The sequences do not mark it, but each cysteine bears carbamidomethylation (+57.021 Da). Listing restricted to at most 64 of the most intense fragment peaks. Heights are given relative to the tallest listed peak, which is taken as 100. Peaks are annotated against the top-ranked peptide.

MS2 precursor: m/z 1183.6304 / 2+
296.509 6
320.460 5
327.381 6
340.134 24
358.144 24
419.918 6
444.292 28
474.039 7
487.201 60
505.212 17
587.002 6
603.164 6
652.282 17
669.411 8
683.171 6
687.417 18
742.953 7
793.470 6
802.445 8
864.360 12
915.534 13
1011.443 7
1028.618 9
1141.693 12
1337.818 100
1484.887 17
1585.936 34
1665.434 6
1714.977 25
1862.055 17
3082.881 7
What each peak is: 444.292 = y4; 687.417 = y6; 802.445 = y7; 915.534 = y8; 1028.618 = y9; 1141.693 = y10; 1337.818 = y12; 669.411 = y12++; 1484.887 = y13; 742.953 = y13++; 1585.936 = y14; 793.470 = y14++; 1714.977 = y15; 1862.055 = y16; 358.144 = b3; 505.212 = b4; 652.282 = b5; 340.134 = b3-H2O; 487.201 = b4-H2O; 864.360 = b7-H2O
Plausible peptides:
* [+27.9949]-MPTFFETFPVLLLDKDGIVR (90%)
Modified residues: formylation on the N-terminus | Chemical formula: C112H172N24O30S | Precursor error: +3.0 ppm | Bonds covered: 12 of 19 | Species: Chlamydomonas reinhardtii | Neutral mass: 2365.246 Da | Residues whose order the peaks leave open: M1-T3, P9-V10, K15-D16, G17-R20

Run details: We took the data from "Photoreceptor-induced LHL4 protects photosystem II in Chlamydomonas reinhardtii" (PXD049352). Taxon: Chlamydomonas reinhardtii. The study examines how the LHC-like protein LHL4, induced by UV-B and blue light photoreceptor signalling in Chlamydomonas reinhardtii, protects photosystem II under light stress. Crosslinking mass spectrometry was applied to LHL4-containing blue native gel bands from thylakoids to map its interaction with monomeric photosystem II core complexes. Protease for the digest: trypsin. Measured on Orbitrap Exploris 480.